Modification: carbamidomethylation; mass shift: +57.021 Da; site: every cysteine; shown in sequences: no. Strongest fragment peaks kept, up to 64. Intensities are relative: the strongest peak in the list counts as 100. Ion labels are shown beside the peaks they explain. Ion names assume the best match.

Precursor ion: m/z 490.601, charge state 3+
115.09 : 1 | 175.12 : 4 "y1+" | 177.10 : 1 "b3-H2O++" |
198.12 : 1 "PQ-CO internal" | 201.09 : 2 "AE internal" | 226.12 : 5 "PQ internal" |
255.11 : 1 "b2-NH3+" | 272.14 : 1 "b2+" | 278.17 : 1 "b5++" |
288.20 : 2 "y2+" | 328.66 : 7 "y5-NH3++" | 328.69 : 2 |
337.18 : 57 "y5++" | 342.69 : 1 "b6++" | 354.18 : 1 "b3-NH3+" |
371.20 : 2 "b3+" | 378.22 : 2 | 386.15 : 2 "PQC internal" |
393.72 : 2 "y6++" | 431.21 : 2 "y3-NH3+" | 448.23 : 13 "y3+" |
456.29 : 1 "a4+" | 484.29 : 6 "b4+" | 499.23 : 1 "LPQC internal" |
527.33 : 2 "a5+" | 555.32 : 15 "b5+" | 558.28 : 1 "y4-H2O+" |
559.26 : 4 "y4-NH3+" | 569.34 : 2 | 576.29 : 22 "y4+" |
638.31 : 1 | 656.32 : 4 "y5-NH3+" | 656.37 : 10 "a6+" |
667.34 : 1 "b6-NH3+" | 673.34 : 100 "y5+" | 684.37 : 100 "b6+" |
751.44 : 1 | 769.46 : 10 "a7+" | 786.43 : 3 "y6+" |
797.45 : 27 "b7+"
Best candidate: DRVLAELPQCLR
Posterior probability: 99%
Could also be: nothing close
Mods: only the fixed ones; Backbone bonds with an ion: 10 of 11; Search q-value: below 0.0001; Protein: Ras-related protein Rab-34 (RAB34, Q9BZG1); Taxon: Homo sapiens

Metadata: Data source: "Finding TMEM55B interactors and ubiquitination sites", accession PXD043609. The sample was sourced from Homo sapiens. Sample details: strain: U2OS; material: cells; genotype: overexpression of TMEM55B-GFP; extract: GFP immunoprecipitation, gel bands. The digesting enzyme was trypsin. Instrument: Orbitrap Fusion Lumos, HCD.